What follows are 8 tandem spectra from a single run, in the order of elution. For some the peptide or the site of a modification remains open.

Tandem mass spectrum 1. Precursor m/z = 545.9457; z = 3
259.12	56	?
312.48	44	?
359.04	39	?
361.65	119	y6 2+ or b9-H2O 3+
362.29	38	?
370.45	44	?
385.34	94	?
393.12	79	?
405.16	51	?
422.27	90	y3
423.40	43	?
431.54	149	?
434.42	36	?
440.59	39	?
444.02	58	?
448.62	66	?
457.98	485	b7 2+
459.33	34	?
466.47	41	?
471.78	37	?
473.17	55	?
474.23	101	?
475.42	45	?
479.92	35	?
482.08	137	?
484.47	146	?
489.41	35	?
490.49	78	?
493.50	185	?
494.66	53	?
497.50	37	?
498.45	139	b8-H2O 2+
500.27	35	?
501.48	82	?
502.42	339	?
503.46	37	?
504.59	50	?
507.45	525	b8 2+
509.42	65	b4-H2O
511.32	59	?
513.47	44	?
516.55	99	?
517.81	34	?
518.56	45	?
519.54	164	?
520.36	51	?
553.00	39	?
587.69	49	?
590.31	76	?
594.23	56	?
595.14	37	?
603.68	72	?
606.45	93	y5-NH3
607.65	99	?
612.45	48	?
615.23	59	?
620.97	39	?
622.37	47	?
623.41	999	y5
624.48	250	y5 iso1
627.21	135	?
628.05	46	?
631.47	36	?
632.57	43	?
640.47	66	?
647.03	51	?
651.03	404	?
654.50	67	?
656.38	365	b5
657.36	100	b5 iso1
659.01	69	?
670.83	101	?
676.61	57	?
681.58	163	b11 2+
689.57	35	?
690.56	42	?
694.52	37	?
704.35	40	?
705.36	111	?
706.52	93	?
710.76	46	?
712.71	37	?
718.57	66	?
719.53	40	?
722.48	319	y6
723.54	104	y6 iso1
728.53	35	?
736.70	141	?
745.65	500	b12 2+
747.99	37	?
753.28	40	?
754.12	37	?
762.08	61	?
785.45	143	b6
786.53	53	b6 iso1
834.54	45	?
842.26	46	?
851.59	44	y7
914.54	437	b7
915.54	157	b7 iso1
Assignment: [Formyl]-KKELEEEVSNFQK
Posterior probability: 45%
Alternative assignments: K[Formyl]KELEEEVSNFQK (15%); KK[Formyl]ELEEEVSNFQK (5%); anything else (35%)
Positional isomers that this scan does not fully resolve.
Neutral mass: 1634.815 Da

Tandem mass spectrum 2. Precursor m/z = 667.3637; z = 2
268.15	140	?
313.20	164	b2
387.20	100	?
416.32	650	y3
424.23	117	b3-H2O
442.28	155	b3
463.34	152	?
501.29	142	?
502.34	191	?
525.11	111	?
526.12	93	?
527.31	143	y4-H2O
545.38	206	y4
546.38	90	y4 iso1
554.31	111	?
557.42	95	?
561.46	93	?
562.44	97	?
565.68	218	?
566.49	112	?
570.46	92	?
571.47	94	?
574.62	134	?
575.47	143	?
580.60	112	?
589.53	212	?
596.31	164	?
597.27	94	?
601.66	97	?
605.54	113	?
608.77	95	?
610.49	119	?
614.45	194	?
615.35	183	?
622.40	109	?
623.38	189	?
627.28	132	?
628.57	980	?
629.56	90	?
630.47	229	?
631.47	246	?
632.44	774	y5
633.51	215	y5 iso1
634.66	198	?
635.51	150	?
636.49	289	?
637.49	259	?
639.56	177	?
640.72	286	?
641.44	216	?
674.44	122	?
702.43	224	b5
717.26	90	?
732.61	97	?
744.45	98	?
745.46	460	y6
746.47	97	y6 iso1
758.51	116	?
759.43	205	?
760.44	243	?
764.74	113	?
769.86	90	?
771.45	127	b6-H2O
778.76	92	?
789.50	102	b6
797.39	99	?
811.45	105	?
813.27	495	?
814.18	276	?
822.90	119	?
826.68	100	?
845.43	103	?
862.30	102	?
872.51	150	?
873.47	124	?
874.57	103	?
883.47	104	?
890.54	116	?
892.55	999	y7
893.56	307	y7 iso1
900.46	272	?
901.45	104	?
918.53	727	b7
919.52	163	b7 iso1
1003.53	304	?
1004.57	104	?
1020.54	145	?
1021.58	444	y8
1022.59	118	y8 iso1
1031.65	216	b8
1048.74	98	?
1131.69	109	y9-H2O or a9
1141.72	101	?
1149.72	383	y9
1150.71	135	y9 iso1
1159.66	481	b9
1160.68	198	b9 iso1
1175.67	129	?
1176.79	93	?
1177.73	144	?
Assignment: [Formyl]-RKEFLSELQR
Posterior probability: 85%
Alternative assignments: anything else (15%)
Mass error: -1.6 ppm
Bond coverage: 9 of 9
Neutral mass: 1332.713 Da
Order taken from the database: none

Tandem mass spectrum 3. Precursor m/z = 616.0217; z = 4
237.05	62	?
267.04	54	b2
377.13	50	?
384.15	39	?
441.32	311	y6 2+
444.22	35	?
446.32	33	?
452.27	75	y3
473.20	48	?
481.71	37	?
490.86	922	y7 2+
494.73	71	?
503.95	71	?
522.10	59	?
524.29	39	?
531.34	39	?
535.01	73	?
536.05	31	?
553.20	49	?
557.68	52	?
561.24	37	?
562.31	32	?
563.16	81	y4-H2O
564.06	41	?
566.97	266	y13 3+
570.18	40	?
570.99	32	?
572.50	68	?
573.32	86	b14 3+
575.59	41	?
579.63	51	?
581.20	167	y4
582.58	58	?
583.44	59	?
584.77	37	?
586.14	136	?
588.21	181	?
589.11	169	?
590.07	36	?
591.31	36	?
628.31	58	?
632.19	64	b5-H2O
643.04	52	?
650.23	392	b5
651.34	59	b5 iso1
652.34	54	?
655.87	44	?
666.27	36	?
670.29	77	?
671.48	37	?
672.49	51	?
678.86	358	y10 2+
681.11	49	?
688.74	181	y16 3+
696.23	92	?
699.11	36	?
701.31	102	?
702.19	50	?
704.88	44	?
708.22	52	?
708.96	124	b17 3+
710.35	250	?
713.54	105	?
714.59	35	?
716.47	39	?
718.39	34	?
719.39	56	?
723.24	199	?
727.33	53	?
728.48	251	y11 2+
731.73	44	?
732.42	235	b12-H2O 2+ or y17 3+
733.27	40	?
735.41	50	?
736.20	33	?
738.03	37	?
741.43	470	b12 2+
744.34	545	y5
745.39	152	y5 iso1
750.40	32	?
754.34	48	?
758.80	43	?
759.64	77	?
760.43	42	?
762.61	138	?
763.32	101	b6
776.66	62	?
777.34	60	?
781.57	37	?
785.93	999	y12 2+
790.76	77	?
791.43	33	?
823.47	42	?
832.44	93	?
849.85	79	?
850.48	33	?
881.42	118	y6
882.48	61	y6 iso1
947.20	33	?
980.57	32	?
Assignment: [Formyl]-THMHDLKDVTC[Carbamidomethyl]DVHYENYR
Posterior probability: 85%
Alternative assignments: T[Formyl]HMHDLKDVTC[Carbamidomethyl]DVHYENYR (5%)
Positional isomers that this scan does not fully resolve.
Mass error: -0.4 ppm
Bond coverage: 13 of 18
Neutral mass: 2460.058 Da
Order taken from the database: T1-H2, H4-D5, T10-D12, Y18-R19

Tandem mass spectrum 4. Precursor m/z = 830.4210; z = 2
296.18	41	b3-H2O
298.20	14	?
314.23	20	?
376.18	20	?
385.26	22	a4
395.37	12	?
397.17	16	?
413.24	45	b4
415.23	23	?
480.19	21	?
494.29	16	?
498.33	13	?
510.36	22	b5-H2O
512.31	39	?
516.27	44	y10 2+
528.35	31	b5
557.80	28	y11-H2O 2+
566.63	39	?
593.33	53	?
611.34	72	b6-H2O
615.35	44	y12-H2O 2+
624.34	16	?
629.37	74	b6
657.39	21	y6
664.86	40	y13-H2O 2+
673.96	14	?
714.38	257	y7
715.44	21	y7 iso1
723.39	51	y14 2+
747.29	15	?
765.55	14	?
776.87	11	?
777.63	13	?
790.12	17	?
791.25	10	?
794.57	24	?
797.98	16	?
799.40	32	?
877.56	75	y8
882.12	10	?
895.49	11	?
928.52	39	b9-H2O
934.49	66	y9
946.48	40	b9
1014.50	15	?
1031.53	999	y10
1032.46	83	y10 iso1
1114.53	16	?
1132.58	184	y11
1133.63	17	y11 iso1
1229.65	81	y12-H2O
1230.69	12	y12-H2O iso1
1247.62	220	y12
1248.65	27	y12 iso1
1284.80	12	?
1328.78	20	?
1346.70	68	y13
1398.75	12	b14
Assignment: LTVVDTPGYGD[Dehydrated]AINSR
Posterior probability: 85%
Alternative assignments: anything else (15%)
Mass error: +0.6 ppm
Bond coverage: 10 of 15
Neutral mass: 1658.827 Da
Order taken from the database: L1-T2, D11-N14, S15-R16

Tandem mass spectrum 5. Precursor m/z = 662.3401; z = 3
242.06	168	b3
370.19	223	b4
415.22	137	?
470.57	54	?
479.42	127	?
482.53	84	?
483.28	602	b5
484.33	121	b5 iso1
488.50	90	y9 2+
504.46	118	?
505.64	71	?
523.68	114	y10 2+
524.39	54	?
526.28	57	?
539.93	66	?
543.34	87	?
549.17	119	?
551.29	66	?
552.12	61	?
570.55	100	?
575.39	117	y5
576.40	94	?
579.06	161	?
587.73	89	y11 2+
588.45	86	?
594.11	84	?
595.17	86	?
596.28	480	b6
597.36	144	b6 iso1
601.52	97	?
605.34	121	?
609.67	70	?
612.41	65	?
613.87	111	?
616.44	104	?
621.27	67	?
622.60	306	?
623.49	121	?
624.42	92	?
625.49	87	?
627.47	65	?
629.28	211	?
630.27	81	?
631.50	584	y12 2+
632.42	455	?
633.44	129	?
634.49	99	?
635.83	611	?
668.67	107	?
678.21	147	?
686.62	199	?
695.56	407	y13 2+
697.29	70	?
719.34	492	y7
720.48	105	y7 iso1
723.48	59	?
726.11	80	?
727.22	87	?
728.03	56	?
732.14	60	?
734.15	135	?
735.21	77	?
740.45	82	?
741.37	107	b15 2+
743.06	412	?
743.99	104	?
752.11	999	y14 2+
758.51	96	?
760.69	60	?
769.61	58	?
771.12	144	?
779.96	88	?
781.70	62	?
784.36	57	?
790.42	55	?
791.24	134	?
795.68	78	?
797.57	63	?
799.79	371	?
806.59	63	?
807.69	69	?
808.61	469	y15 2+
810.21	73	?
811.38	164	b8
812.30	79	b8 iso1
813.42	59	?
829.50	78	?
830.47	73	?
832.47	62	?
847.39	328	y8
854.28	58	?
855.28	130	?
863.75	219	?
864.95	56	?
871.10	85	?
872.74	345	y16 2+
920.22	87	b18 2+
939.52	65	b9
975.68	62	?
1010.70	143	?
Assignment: [Formyl]-AAAQLLQSQAQQSGAQQTK
Posterior probability: 85%
Alternative assignments: anything else (15%)
Mass error: +0.5 ppm
Bond coverage: 13 of 18
Neutral mass: 1983.998 Da
Order taken from the database: A1-A3, S13-G14, Q16-T18

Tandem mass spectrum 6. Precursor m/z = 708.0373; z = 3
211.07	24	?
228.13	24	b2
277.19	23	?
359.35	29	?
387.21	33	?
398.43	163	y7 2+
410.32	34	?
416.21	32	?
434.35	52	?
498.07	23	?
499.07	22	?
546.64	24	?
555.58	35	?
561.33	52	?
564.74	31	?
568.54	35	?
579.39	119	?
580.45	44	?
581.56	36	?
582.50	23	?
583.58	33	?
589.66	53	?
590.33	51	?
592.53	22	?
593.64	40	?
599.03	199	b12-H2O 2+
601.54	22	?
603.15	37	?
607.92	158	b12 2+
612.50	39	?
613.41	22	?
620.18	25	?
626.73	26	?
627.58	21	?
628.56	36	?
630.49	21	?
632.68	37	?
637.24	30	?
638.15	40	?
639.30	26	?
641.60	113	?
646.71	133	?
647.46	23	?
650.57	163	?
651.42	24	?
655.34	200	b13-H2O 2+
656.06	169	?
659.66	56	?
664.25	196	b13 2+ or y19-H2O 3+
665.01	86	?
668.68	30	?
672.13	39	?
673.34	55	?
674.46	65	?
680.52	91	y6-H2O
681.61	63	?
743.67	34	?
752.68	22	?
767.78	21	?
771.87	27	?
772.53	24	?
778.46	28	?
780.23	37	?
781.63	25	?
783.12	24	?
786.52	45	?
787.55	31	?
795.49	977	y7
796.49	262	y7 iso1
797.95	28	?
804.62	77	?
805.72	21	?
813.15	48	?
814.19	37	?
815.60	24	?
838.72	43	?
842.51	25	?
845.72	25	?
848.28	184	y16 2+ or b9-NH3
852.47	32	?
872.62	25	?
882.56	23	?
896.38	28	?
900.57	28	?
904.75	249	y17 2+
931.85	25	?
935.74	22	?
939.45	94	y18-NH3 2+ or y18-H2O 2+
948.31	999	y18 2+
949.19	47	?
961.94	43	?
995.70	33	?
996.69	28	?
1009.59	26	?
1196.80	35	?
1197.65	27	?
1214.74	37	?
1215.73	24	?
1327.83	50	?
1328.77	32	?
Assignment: NLSLSGHVGFDSLPD[Dehydrated]QLVNK
Posterior probability: 85%
Alternative assignments: anything else (15%)
Mass error: +2.2 ppm
Bond coverage: 4 of 19
Neutral mass: 2121.090 Da
Order taken from the database: N1-L2, L4-S12, P14-K20

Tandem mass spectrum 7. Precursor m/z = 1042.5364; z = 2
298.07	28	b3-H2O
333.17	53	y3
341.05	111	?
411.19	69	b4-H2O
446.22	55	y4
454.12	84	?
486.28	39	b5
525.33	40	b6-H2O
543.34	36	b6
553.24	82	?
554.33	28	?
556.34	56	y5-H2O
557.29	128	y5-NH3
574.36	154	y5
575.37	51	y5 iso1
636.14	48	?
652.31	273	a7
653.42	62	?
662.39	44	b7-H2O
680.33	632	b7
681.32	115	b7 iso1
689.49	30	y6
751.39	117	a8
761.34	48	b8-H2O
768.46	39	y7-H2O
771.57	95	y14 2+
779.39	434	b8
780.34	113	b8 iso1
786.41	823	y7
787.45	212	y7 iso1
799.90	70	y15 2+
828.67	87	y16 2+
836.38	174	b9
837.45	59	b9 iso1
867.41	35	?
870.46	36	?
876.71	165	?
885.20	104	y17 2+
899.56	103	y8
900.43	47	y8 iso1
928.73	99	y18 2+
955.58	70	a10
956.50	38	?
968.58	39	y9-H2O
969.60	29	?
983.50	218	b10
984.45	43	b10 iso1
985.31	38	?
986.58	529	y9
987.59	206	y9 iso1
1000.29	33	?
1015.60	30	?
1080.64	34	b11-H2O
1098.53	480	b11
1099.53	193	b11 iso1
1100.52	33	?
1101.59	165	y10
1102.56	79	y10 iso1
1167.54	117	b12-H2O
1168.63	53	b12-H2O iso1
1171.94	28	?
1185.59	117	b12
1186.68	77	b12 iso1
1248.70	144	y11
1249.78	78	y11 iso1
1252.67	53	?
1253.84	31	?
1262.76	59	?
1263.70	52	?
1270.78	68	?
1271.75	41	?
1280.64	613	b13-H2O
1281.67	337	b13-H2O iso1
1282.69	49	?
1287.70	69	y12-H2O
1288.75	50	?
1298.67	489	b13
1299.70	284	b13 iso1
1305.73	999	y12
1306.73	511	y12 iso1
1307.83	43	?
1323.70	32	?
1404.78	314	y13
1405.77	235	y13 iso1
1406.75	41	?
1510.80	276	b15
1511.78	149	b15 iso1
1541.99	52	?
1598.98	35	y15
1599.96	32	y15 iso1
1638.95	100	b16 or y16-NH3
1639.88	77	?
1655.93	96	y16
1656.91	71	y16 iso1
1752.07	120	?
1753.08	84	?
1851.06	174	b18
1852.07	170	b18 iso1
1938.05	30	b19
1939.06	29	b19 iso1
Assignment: [Formyl]-SLSLGGHVGFDSLPDQLVSK
Posterior probability: 75%
Alternative assignments: S[Formyl]LSLGGHVGFDSLPDQLVSK (10%)
Positional isomers that this scan does not fully resolve.
Neutral mass: 2083.058 Da

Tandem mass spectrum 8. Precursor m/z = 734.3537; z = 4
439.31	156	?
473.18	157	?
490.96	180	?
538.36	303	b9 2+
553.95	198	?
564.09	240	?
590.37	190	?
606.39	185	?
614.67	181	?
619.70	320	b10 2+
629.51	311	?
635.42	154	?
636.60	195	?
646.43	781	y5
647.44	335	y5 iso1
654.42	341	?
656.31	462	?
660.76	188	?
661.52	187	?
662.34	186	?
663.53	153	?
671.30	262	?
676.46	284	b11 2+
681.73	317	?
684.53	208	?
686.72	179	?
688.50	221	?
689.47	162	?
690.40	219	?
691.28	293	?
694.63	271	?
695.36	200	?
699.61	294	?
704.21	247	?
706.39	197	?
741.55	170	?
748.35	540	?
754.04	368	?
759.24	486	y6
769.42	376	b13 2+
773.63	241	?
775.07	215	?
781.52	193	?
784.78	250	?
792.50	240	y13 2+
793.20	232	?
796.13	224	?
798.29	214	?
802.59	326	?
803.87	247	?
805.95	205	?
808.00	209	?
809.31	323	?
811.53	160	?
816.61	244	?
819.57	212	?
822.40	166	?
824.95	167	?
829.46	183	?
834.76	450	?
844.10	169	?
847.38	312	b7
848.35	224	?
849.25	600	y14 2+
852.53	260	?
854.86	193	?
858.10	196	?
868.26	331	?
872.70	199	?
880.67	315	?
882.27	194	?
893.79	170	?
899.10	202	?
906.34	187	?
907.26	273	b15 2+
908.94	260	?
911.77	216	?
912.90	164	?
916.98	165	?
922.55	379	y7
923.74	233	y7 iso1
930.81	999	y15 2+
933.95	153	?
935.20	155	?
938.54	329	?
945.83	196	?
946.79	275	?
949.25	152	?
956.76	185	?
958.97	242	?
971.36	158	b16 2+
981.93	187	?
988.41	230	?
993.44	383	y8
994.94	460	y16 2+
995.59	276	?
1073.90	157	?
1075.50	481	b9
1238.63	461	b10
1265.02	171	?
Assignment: DDSYK[Formyl]PIVEYIDAQFEAYLQEELK
Posterior probability: 35%
Alternative assignments: DDS[Formyl]YKPIVEYIDAQFEAYLQEELK (35%); [Formyl]-DDSYKPIVEYIDAQFEAYLQEELK (20%)
Positional isomers that this scan does not fully resolve.
Neutral mass: 2933.386 Da

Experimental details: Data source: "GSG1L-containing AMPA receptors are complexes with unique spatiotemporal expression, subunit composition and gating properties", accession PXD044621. Biological source: Rattus norvegicus. Affinity purification from solubilized rat brain membranes; SDS-PAGE, silver stain, lanes cut in two, in-gel trypsin digestion; nano-LC C18 reversed phase, Orbitrap Elite, positive ESI, CID top-10 data-dependent acquisition. The sample: material: brain membranes; extract: affinity purified protein complexes, in-gel tryptic digest. Enzymatic digestion was performed using trypsin. Measurements were performed with LTQ Orbitrap Elite as the instrument. Fragment tolerance: 0.5 m/z.